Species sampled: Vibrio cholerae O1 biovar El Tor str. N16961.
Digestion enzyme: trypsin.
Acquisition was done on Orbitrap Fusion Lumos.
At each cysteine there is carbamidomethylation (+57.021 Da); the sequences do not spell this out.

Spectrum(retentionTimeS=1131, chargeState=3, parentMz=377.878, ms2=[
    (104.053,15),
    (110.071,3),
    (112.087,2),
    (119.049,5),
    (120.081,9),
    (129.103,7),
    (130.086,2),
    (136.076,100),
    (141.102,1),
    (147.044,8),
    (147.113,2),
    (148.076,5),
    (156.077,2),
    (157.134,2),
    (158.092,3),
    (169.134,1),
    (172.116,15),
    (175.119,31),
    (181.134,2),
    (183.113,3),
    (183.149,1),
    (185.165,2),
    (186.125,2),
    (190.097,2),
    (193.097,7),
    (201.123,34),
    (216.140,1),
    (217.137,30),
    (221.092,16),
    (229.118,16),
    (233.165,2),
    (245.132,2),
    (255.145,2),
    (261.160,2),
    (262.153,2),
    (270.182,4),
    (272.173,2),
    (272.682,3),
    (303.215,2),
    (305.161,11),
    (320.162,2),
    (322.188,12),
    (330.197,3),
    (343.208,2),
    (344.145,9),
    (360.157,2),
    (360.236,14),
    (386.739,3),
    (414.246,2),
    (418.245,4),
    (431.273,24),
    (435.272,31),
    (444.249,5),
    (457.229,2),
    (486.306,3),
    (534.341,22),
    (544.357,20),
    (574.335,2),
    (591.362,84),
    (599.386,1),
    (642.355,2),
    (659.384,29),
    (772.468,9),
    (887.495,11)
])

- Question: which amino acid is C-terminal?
  Arginine (R)

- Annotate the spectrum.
  y1 = 175.119, y2 = 303.215, y3 = 360.236, y4 = 431.273, y4 2+ = 216.140, y5 = 544.357, y5 2+ = 272.682, y6 = 659.384, y6 2+ = 330.197, y7 = 772.468, y7 2+ = 386.739, y8 = 887.495, y8 2+ = 444.249, b2 = 245.132, b3 = 360.157, y1-NH3 = 158.092, y3-NH3 = 343.208, y4-NH3 = 414.246, y6-NH3 = 642.355, a2 = 217.137, int DLD = 344.145, int IDLD = 457.229, immonium M = 104.053, immonium R-NH3 = 112.087

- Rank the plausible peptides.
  {"MIDLDLAGKR": 0.99}

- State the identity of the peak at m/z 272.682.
  m/z: 272.682 | Ion: y5 2+ | Description: the last 5 residues (LAGKR), charge 2+

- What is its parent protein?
  Phosphoglycerate kinase (pgk, P0C6Q3), residues 6 to 15.